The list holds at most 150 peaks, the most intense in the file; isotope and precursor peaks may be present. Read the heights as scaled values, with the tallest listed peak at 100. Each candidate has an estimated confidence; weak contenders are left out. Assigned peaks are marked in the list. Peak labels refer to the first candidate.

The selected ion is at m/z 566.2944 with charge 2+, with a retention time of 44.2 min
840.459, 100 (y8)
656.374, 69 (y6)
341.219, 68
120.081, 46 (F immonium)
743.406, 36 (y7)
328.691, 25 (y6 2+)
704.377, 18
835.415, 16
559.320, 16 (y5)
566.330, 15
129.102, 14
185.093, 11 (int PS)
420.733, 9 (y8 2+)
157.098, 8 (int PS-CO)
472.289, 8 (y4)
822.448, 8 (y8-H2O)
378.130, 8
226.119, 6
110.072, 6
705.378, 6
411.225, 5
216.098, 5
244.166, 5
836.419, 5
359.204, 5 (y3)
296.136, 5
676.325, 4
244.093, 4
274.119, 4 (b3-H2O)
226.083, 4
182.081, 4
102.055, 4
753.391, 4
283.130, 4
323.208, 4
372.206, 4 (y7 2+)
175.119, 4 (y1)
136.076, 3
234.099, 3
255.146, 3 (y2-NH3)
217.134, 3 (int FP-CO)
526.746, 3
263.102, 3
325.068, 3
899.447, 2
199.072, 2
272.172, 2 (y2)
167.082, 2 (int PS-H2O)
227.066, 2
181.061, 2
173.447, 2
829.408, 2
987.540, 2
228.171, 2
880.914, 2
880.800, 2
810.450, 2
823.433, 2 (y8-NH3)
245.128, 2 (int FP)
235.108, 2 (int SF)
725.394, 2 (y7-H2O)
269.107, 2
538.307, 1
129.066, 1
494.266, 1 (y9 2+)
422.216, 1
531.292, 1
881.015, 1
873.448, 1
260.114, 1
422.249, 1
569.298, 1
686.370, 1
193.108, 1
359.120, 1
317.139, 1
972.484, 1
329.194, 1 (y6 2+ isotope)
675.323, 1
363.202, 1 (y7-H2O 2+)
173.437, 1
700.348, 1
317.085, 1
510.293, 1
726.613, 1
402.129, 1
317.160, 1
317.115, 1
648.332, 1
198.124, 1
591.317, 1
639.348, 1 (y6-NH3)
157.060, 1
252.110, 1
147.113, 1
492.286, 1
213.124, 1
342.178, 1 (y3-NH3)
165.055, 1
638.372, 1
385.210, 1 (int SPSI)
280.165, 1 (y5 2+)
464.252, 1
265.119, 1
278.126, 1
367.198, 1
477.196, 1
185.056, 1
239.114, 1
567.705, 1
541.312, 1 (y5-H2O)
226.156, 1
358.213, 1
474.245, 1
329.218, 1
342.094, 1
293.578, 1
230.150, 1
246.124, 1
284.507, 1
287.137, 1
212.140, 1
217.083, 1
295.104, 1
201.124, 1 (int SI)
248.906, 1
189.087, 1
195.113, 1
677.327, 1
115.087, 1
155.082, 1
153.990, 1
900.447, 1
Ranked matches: {"GSFPSPSISPR": "99%"}
Formula: C50H78N14O16
Calculated mass: 1130.5720 Da
Precursor mass error: +2.0 ppm
Backbone bonds with an ion: 9 of 10
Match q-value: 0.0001
Order not fixed by the main ion series: G1-S2

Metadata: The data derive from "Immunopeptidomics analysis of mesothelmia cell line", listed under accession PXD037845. Taxon: Homo sapiens. Take into account that no protease digestion was applied to these peptides. The mass spectrometer used for acquisition was Orbitrap Fusion.